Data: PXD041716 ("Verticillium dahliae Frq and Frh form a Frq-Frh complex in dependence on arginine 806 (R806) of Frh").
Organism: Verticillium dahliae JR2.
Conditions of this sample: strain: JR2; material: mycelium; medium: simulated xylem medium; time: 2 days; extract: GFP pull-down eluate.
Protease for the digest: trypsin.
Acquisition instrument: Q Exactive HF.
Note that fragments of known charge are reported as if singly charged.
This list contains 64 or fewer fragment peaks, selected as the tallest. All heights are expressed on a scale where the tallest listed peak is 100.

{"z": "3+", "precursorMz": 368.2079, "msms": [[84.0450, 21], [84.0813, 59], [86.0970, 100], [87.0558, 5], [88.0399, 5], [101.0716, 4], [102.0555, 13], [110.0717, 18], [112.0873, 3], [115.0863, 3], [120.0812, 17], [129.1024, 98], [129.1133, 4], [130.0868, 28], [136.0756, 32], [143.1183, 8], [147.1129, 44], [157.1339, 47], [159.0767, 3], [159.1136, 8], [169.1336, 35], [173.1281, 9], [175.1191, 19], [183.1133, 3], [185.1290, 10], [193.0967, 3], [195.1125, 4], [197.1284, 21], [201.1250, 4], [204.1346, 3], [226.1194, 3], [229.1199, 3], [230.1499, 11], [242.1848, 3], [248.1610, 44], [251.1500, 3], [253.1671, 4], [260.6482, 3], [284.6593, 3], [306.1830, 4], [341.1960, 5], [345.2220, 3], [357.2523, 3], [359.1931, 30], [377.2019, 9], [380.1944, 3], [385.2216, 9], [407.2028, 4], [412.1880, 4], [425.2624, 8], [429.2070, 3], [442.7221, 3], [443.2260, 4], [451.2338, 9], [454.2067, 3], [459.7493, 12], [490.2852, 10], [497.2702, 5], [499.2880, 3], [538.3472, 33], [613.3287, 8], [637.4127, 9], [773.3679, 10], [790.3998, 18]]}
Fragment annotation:
- immonium L/I, 86.0970
- y1-H2O, 129.1024
- immonium K-NH3, 84.0813
- a2, 157.1339
- y1, 147.1129
- y2, 248.1610
- y3-H2O, 359.1931
- y1-NH3, 130.0868
- immonium E-H2O, 84.0450
- y7, 790.3998
- immonium E, 102.0555
- y8++, 459.7493
- y2-H2O, 230.1499
- b2, 185.1290
- y4, 490.2852
- y7-NH3, 773.3679
- y8-NH3++, 451.2338
- y3, 377.2019
- b6, 613.3287
- immonium D, 88.0399
- immonium N, 87.0558
- b5, 499.2880
- LK internal, 242.1848
- KDAN internal, 429.2070
Shortlist: {"ALKDANLETK": 0.99}
Calculated monoisotopic mass: 1101.6030 Da; Precursor error: -1.0 ppm; Intensity explained: 65%; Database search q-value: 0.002; Source protein: Iron-sulfur cluster biogenesis chaperone, mitochondrial (BJF96_g2420, A0A2J8CSB9); Residues: 360-369; Residues the ladder does not order: A1-L2, D4-A5